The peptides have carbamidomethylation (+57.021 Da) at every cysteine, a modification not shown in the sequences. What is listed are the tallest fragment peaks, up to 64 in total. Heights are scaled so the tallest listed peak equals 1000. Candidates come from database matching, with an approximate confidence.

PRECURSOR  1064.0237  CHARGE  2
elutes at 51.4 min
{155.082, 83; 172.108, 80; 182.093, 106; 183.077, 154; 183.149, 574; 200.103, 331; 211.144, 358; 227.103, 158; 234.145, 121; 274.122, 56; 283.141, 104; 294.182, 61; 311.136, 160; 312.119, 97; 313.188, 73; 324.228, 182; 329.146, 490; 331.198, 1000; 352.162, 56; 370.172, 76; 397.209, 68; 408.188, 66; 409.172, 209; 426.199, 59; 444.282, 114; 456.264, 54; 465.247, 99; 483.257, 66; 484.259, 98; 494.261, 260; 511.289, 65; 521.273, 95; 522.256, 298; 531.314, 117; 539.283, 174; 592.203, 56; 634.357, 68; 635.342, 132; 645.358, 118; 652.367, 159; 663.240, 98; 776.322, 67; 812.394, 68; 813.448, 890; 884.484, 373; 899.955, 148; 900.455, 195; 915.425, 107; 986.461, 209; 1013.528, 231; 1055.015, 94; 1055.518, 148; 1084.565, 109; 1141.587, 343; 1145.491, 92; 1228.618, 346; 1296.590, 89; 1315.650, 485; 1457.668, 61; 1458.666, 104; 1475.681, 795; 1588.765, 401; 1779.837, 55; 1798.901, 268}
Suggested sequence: QAEPIICSSGAEAPANSLPSK
Certainty: confident
Calculated monoisotopic mass: 2126.0314 Da
Mass error: +0.7 ppm
Backbone bonds with an ion: 17 of 20
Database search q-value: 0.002
Source protein: Mitochondrial antiviral-signaling protein (MAVS, Q7Z434)
Protein positions: 277-297
Species: Homo sapiens
Specificity: one end was not made by the enzyme
Order taken from the database: Q1-A2, P14-A15, S20-K21
Ion assignments: a2 172.11; b2-18 182.09; b2-17 183.08; int(PI-28) 183.15; b2 200.10; int(PI) 211.14; int(EP) 227.10; y2 234.15; int(IC) 274.12; int(PAN) 283.14; b3-18 311.14; b3-17 312.12; y3-18 313.19; int(PII) 324.23; b3 329.15; y3 331.20; int(PANS) 370.17; b4-18 408.19; b4-17 409.17; b4 426.20; y4 444.28; int(PANSL) 483.26; int(PIIC) 484.26; a5 511.29; b5-18 521.27; b5-17 522.26; y5 531.31; b5 539.28; b6-18 634.36; b6-17 635.34; y6 645.36; b6 652.37; b7 812.39; y8 813.45; y9 884.48; y18^2 899.96; y18^2+i 900.46; b9 986.46; y10 1013.53; parent-18^2 1055.02; parent-17^2 1055.52; y11 1084.57; y12 1141.59; y13 1228.62; b13-18 1296.59; y14 1315.65; y15-18 1457.67; y15-17 1458.67; y15 1475.68; y16 1588.77; b18-17 1779.84; y18 1798.90

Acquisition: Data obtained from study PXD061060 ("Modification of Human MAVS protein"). Sample origin: Homo sapiens. Recorded for this sample: strain: HEK293; material: immunoprecipitated MAVS protein gel band; genotype: MAVS overexpression (plasmid transfection); time: 24 h after transfection; extract: MAVS immunoprecipitation, in-gel trypsin digest. Proteins were digested with trypsin. Fragment spectra were generated by HCD and measured on Orbitrap Exploris 480.